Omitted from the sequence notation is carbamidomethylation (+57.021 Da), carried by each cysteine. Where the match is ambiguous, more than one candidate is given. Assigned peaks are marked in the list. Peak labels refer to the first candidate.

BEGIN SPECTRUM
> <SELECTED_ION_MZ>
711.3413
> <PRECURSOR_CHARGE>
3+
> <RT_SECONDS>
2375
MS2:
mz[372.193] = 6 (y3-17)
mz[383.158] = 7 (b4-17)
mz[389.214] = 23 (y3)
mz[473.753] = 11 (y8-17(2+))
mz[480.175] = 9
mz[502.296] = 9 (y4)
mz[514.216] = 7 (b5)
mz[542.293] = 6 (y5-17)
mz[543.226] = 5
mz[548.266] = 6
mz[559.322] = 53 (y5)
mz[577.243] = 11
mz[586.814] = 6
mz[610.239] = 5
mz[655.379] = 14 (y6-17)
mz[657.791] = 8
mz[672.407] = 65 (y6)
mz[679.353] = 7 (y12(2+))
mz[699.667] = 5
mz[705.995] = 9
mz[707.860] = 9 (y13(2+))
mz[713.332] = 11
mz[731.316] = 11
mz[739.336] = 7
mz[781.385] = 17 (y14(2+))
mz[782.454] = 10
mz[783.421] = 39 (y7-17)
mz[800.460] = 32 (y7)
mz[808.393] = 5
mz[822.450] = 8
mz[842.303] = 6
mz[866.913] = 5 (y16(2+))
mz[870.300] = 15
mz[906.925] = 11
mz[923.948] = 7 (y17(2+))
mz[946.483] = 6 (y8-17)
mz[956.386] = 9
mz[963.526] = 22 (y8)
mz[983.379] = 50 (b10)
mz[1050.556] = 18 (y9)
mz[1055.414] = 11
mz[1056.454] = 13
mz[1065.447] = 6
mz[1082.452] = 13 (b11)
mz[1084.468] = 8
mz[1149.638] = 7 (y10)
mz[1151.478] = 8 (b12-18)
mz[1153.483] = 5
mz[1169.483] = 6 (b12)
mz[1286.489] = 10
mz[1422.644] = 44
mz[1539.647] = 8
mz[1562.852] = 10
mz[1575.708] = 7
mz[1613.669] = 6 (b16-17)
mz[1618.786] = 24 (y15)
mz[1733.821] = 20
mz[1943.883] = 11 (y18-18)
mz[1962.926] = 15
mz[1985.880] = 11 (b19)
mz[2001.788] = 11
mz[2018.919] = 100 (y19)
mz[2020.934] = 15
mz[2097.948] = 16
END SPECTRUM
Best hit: LGDNNGFGGEVSYQLGLNQK plus a sodium ion in place of a proton (+21.982 Da), site not determined
Certainty: 0.90
Measured neutral mass: 2131.002 Da

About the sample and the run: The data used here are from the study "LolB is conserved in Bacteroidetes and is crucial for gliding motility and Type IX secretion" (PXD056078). Taxon: Flavobacterium johnsoniae. Protein digestion was performed with trypsin. The experiment used timsTOF Pro as its mass spectrometer.